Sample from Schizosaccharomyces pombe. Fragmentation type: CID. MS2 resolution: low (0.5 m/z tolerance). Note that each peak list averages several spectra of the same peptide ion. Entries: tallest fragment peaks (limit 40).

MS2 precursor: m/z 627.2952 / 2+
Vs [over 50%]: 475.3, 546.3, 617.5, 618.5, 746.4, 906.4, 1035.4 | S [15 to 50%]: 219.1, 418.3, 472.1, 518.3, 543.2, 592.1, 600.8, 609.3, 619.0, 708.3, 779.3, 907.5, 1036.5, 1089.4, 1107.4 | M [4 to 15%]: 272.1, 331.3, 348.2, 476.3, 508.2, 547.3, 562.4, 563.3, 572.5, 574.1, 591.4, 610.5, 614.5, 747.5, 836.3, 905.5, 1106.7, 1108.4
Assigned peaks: b2 219.1; y3 331.3; b3 348.2; y4 418.3; y5 475.3; y5 M+1 476.3; b4 508.2; y10(2+) 518.3; y6 546.3; y6 M+1 547.3; a5 609.3; y7 617.5; b6 708.3; y8 746.4; y8 M+1 747.5; b7 779.3; b8 836.3; y9 906.4; y9 M+1 907.5; y10 1035.4; y10 M+1 1036.5; b11-H2O or y11-NH3 1089.4; b11 1107.4; b11 M+1 1108.4
Rank 1: FAEC[+57.0215]EAAGSAIK
Certainty: 99%
Modifications: carbamidomethylation on C4 | Elemental formula: C53H84N14O19S | Protein's organism: Schizosaccharomyces pombe